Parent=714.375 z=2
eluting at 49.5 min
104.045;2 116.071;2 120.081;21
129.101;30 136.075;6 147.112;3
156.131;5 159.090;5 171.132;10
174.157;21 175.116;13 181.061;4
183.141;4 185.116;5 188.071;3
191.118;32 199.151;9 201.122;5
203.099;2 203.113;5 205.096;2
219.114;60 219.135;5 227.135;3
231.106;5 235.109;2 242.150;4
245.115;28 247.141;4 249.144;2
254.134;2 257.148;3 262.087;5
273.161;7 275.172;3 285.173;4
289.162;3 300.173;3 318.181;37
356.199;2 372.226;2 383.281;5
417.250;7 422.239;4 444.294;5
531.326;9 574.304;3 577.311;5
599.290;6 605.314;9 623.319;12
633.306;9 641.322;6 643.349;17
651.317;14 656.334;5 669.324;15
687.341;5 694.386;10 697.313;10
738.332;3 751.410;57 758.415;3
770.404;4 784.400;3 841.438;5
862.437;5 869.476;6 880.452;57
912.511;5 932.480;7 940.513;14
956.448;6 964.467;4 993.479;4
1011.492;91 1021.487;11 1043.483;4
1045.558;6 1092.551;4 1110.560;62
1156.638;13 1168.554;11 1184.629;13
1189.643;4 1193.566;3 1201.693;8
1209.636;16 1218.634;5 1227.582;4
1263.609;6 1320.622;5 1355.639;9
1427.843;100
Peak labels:
175.116: y1
444.294: y4
531.326: y5
694.386: y6
751.410: y7
880.452: y8
1011.492: y9
1110.560: y10
1209.636: y11
605.314: y11(2+)
219.114: b2
318.181: b3
417.250: b4
862.437: y8-H2O
993.479: y9-H2O
1092.551: y10-H2O
300.173: b3-H2O
191.118: a2
120.081: immonium F
136.075: immonium Y
Proposed sequence: AFVVMEGYSGLVR
How sure: good
Other contenders: nothing close
Modified residues: none | Calculated monoisotopic mass: 1426.7279 Da | Matched intensity: 47% | Backbone bonds with an ion: 9 of 12 | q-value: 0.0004 | Observed mass: 1426.735 Da | Residues whose order the peaks leave open: A1-F2, G10-V12

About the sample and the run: Proteolysis: trypsin.